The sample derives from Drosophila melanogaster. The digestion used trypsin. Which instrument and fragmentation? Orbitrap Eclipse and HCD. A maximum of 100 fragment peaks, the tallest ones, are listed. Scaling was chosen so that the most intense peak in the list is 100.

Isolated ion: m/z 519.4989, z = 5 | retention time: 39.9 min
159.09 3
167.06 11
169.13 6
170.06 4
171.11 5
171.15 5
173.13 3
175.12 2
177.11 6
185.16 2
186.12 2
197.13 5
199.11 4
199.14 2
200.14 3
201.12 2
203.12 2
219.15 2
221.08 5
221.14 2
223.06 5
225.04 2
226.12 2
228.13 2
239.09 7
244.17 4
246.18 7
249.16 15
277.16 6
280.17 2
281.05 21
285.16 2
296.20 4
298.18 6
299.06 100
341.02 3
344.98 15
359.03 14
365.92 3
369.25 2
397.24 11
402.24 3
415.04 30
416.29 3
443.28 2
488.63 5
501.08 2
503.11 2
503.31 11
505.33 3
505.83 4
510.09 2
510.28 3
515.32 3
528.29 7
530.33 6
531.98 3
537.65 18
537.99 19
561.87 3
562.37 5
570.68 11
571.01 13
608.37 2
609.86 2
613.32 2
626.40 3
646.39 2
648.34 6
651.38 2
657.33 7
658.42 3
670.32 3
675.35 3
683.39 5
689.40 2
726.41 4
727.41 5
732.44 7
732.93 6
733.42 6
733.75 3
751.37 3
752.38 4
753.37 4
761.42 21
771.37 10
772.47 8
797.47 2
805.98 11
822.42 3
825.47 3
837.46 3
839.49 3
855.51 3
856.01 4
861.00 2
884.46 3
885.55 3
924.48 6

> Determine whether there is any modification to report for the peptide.
None.

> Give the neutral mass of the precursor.
2592.458 Da, from (m/z − 1.00728) × 5.

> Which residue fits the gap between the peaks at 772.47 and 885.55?
gap=113.08; residue=leucine or isoleucine (L/I); residue mass=113.08

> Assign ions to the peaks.
246.18 -> y2, 173.13 -> y3++, 416.29 -> y4, 530.33 -> y5, 658.42 -> y6, 772.47 -> y7, 885.55 -> y8, 443.28 -> y8++, 732.44 -> y13++, 488.63 -> y13+++, 805.98 -> y14++, 537.65 -> y14+++, 855.51 -> y15++, 570.68 -> y15+++, 608.37 -> y16+++, 646.39 -> y17+++, 689.40 -> y18+++, 199.11 -> b2, 298.18 -> b3, 397.24 -> b4, 528.29 -> b5, 657.33 -> b6, 771.37 -> b7, 884.46 -> b8, 797.47 -> y14-NH3++, 280.17 -> b3-H2O, 510.28 -> b5-H2O, 753.37 -> b7-H2O, 171.11 -> a2, 369.25 -> a4, 285.16 -> int NAV, 296.20 -> int PVV, 670.32 -> int PVVMEN, 537.99 -> y14+++ iso1, 571.01 -> y15+++ iso1, 856.01 -> y15++ iso1

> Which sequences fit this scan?
1) TPVVMENLVFHRATILNKNAVVK, probability 0.99
Further peaks fit a co-eluting peptide: RIEKAKIGLIQFC[Carbamidomethyl]ISAPK, charge 4, m/z 518.81; its peaks: 244.17 -> y2, 402.24 -> y4, 515.32 -> y5, 675.35 -> y6, 822.42 -> y7